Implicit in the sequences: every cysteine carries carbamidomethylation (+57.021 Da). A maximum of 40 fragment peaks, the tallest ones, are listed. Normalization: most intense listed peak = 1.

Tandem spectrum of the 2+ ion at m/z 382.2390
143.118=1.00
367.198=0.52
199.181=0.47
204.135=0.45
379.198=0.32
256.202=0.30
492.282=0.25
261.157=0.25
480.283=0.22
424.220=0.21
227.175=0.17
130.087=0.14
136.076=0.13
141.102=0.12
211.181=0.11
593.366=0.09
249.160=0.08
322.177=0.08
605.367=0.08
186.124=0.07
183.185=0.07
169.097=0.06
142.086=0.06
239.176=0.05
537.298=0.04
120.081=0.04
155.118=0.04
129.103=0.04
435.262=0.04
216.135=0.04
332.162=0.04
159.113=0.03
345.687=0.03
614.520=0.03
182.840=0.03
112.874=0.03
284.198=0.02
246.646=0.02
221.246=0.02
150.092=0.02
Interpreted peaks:
m/z 129.103: y(1)-H2O
m/z 130.087: y(1)-NH3
m/z 136.076: imm. Y
m/z 186.124: y(2)-H2O
m/z 199.181: a(2)
m/z 204.135: y(2)
m/z 227.175: b(2)
m/z 256.202: a(3)
m/z 284.198: b(3)
m/z 480.283: y(4)
Plausible peptides:
1. LLGYLGK, 75%

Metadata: organism=Saccharomyces cerevisiae. Sample details: material: affinity-purified protein complexes from cell lysate; medium: YPD rich medium; time: grown to OD600 1.0; extract: anti-FLAG or IgG bead affinity purification, on-bead trypsin digest. Digest: trypsin. Fragment spectra were generated by HCD and measured on Q Exactive HF.